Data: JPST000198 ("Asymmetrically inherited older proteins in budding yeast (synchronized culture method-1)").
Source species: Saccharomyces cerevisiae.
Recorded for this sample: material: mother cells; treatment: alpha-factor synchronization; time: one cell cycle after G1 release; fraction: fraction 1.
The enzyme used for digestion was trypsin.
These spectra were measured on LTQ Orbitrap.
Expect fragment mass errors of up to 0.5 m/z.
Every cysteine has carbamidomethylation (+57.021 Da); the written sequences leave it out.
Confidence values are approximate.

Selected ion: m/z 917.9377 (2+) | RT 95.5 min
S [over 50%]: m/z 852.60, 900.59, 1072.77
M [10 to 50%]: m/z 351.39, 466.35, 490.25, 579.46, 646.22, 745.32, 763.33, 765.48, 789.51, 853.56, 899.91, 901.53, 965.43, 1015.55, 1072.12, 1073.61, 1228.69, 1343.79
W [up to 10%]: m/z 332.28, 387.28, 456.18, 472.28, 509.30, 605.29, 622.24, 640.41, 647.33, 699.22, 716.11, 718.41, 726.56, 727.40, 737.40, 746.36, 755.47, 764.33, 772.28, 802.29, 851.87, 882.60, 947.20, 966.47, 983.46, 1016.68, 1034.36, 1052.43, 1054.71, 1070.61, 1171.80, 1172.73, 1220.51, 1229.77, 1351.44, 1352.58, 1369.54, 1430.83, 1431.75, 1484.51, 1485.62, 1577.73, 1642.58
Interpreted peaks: 351.39 = y3 | 466.35 = y4 | 579.46 = y5 | 765.48 = y6 | 852.60 = y7 | 1015.55 = y8 | 1072.77 = y9 | 1171.80 = y10 | 1228.69 = y11 | 1343.79 = y12 | 1430.83 = y13 | 716.11 = y13^2 | 1577.73 = y14 | 789.51 = y14^2 | 763.33 = b7 | 983.46 = b9 | 1070.61 = b10 | 1369.54 = b12 | 1484.51 = b13 | 1054.71 = y9-H2O | 387.28 = b3-H2O | 646.22 = b6-H2O | 745.32 = b7-H2O | 802.29 = b8-H2O | 965.43 = b9-H2O | 1052.43 = b10-H2O | 1352.58 = b12-NH3 | 764.33 = b7 isotope | 853.56 = y7 isotope | 1016.68 = y8 isotope | 1073.61 = y9 isotope | 1172.73 = y10 isotope | 1229.77 = y11 isotope | 1431.75 = y13 isotope | 1485.62 = b13 isotope
Best match: EQFSDGVGYSWIDGLR[Label:13C(6)] - 99%
Mods: a heavy SILAC label on R16 | Precursor error: -1.1 ppm | Matched intensity: 64% | Backbone bonds with an ion: 12 of 15 | Protein match: Asparagine synthetase [glutamine-hydrolyzing] 2 (ASN2, P49090) | Species: Saccharomyces cerevisiae | Measured neutral mass: 1833.861 Da | Order taken from the database: E1-Q2, G14-R16